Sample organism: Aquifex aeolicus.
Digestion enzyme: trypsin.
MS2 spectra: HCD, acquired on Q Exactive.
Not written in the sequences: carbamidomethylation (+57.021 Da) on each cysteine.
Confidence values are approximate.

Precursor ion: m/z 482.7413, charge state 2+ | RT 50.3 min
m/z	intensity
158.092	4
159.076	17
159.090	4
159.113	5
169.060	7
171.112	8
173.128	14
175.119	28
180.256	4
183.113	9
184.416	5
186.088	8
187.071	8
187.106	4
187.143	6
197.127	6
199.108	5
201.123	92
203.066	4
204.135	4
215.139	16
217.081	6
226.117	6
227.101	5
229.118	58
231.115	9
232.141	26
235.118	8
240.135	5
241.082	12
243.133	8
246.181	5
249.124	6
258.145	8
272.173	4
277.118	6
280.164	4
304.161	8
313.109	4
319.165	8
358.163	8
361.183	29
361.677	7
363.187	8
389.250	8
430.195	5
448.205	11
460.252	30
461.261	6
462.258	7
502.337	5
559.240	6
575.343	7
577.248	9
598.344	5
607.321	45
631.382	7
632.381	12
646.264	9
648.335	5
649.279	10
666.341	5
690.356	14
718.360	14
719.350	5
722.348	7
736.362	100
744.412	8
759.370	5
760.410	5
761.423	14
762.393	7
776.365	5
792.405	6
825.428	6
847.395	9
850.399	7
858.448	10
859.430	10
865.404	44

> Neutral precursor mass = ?
Computed: 963.468 Da. Method: (m/z − 1.00728) × 2.

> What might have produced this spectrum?
VEEFVEGR
Match probability: 99%

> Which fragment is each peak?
{"y1-NH3": 158.092, "int EG-CO": 159.076, "int EG-H2O": 169.060, "y1": 175.119, "int EG": 187.071, "a2": 201.123, "b2": 229.118, "y2": 232.141, "int EF-CO": 249.124, "int EF": 277.118, "y5++": 304.161, "b3": 358.163, "y3": 361.183, "y4": 460.252, "y5": 607.321, "y6": 736.362, "y7-H2O": 847.395, "y7": 865.404}

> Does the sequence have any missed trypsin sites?
Zero missed sites.

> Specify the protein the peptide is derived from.
D-alanine--D-alanine ligase (ddl, O66806), residues 169 to 176.

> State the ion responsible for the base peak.
Peak at m/z 736.362, assigned y6: the last 6 residues (EFVEGR), charge 1+.